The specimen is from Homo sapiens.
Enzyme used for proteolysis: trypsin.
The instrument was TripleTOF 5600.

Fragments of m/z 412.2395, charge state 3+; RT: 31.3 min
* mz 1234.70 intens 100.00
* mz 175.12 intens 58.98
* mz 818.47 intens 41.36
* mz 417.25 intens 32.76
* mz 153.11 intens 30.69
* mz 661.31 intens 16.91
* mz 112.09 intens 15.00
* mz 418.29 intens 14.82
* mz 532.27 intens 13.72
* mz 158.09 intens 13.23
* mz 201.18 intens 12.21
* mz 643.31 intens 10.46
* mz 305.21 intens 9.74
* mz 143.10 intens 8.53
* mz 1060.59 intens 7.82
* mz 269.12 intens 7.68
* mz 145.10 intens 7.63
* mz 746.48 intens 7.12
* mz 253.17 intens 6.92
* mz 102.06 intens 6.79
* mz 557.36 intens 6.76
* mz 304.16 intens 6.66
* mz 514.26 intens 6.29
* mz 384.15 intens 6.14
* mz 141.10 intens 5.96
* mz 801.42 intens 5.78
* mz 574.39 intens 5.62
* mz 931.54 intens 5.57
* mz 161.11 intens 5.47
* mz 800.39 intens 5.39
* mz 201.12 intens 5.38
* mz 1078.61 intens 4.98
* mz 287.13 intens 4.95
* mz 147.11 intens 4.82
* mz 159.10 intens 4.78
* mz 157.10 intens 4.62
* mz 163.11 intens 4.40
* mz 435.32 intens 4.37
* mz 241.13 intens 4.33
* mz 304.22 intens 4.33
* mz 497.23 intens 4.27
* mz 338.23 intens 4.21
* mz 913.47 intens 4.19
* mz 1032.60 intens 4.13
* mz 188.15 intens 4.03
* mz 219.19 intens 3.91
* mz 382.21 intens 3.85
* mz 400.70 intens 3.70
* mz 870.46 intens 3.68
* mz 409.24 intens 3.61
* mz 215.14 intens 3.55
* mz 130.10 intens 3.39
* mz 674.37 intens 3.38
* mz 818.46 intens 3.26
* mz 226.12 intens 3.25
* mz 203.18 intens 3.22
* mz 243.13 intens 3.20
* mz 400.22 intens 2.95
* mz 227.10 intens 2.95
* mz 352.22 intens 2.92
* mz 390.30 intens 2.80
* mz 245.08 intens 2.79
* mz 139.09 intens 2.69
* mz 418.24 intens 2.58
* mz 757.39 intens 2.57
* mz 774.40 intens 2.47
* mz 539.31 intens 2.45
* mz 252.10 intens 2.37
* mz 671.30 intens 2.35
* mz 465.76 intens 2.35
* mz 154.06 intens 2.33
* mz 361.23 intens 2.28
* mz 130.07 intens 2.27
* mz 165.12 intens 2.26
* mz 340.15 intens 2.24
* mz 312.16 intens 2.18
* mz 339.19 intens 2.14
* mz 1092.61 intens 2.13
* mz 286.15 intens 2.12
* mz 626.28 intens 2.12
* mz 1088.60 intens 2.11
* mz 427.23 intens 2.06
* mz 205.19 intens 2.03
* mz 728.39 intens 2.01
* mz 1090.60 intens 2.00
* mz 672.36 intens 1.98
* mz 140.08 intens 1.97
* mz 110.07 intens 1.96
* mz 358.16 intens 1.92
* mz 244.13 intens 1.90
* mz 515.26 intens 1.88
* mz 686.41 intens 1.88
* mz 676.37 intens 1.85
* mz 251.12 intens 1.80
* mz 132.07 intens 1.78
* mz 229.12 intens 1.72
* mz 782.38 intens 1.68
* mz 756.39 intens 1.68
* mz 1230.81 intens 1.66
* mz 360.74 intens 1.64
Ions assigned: 175.12 (y1 +R); 304.16 (y2 +E); 417.25 (y3 +L); 532.27 (y4 +D); 661.31 (y5 +E); 418.29 (b1 +(itraq8)-L); 574.39 (b2 +R); 352.22 (b3 2+ +E); 818.47 (b4 +D); 931.54 (b5 +L); 1060.59 (b6 +E); 158.09 (y1-NH3); 286.15 (y2-H2O); 287.13 (y2-NH3); 400.22 (y3-NH3); 514.26 (y4-H2O); 643.31 (y5-H2O); 800.39 (y6-NH3); 557.36 (b2-NH3); 686.41 (b3-NH3); 390.30 (a1); 1032.60 (a6); 1234.70 (parent); 358.16 (int(EDL)); 102.06 (imm E); 112.09 (imm R-NH3); 305.21 (tag ion)
Assignment: (itraq8)-LREDLER, probability 99%
PTMs: an iTRAQ 8-plex tag on the N-terminus | Molecular formula: C45[13C]7H91N16[15N]O17 | Monoisotopic mass: 1233.6984 Da | Precursor mass error: -1.4 ppm | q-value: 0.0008